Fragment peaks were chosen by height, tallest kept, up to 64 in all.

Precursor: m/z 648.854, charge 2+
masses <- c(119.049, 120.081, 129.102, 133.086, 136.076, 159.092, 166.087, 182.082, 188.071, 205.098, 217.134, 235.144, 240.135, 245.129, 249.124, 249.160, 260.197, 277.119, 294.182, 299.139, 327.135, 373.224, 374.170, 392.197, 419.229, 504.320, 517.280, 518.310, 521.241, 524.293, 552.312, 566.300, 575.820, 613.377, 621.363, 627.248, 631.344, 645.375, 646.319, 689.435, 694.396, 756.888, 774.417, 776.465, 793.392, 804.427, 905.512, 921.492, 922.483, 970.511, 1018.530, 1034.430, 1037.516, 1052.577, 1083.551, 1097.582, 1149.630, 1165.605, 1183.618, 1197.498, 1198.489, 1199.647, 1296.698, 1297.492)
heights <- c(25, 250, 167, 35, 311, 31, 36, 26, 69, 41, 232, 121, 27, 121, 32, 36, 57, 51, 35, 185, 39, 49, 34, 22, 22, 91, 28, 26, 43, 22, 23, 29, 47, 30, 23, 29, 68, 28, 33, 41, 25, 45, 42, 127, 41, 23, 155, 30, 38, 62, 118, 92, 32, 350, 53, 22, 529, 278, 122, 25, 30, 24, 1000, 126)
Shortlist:
#1 FPFESGKPFKI (confident)
Mods: none | Theoretical neutral mass: 1295.6914 Da | Explained intensity: 58% | Bonds covered: 8 of 10 | Protein: Galectin-3 (LGALS3, P17931) | Protein's organism: Homo sapiens | Order taken from the database: G6-K7, P8-F9
Ions assigned:
260.20	y2 +KI
504.32	y4 +PF
689.44	y6 +GK
776.47	y7 +S
905.51	y8 +E
1052.58	y9 +F
1149.63	y10 +P
245.13	b2 +FP
392.20	b3 +F
521.24	b4 +E
793.39	b7 +SGK
1037.52	b9 +PF
1165.61	b10 +K
217.13	a2
1296.70	prec
373.22	int KPF
374.17	int PFE
646.32	int PFESGK
120.08	imm(F)

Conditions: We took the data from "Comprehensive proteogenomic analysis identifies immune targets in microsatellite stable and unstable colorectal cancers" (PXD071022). This one is from Homo sapiens. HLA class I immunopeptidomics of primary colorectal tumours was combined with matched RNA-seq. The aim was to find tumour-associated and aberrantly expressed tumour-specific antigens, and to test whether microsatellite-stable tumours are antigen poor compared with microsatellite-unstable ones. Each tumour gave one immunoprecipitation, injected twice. Conditions of this sample: material: primary tumor tissue (colon); clinical group: colorectal adenocarcinoma; extract: HLA class I peptides (W6/32 immunoprecipitation). The experiment did not involve protease digestion of the sample. These spectra were measured on Orbitrap Ascend.